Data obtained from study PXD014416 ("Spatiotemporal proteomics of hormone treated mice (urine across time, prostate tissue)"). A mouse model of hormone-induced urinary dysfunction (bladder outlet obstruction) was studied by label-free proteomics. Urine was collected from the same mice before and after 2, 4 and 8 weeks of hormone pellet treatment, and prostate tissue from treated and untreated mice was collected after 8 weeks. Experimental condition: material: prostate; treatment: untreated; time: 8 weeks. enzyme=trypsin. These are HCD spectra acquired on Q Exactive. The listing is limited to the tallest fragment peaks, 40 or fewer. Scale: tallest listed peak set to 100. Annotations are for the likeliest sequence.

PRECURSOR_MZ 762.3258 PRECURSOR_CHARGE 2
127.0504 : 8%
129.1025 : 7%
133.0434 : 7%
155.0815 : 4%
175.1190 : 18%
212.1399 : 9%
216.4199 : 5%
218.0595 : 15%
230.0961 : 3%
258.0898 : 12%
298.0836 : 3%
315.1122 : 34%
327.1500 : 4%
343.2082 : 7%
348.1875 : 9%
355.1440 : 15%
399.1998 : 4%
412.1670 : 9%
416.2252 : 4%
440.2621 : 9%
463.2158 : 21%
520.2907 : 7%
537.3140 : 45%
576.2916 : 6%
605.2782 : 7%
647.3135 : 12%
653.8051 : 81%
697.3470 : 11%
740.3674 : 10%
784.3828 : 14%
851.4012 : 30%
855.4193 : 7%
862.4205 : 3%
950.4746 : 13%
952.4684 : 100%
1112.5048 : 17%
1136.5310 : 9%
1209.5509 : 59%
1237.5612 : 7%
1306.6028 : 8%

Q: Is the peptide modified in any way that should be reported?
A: Yes. Present: carbamidomethylation on C1, carbamidomethylation on C5 and carbamidomethylation on C9.

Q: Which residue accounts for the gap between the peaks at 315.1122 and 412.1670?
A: A gap of 97.0548 fits proline (P), residue mass 97.0528.

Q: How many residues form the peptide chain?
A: Residues: 14.

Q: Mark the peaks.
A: 952.4684: y9; 653.8051: y12(2+); 1209.5509: y11; 537.3140: y5; 315.1122: b3; 175.1190: y1; 1112.5048: y10; 355.1440: int PPC[+57.0215]; 218.0595: b2; 784.3828: y7; 258.0898: int PC[+57.0215]; 697.3470: y6; 412.1670: b4; 440.2621: y4; 1306.6028: y12; 520.2907: y5-NH3; 343.2082: y3; 605.2782: y11(2+); 855.4193: y8; 133.0434: a1; 155.0815: int GP; 230.0961: int PC[+57.0215]-CO

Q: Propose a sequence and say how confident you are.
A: C[+57.0215]GPPC[+57.0215]PASC[+57.0215]PPPAR
Reliability: 0.90

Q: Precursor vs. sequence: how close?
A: Error -7.1 ppm vs. calculated m/z 762.3312.

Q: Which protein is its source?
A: Mucin-2 (Fcgbp, E9Q9C6), residues 1539 to 1552 (not unique: other genes encoding it, 1).

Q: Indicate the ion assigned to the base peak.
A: You are looking at y9 at m/z 952.4684, which corresponds to the last 9 residues (PASCPPPAR), charge 1+.

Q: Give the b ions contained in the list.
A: b2, b3 and b4.